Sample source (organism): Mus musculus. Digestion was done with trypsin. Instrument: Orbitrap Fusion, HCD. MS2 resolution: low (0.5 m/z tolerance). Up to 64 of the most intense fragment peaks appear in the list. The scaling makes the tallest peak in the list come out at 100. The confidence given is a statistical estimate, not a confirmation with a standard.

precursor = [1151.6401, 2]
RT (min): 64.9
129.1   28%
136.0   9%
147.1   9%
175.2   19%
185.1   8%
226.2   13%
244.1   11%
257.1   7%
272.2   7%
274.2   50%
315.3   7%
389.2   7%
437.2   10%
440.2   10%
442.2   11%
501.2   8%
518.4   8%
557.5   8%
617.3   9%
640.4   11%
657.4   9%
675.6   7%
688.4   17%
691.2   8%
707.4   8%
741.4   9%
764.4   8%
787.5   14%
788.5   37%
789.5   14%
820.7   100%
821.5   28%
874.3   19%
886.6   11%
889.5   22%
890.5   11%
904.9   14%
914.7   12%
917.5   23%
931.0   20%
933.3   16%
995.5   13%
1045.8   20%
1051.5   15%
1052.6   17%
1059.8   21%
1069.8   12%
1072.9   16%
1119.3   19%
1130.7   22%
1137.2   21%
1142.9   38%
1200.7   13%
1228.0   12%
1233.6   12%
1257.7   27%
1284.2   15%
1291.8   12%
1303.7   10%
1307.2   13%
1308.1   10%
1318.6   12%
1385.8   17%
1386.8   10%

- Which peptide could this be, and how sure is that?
  1. IAKESQFLKEELVVAVEDVR, 99%

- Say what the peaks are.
  y1 (175.2) | y2 (274.2) | y3 (389.2) | y4 (518.4) | y5 (617.3) | y6 (688.4) | y7 (787.5) | y8 (886.6) | y11 (1257.7) | y12 (1385.8) | y16 2+ (931.0) | y17 2+ (995.5) | y18 2+ (1059.8) | b2 (185.1) | b4 (442.2) | b6 (657.4) | b8 (917.5) | b9 (1045.8) | b11 (1303.7) | y2-NH3 (257.1) | b6-NH3 (640.4) | a8 (889.5) | precursor-H2O 2+ (1142.9) | y12 isotope (1386.8)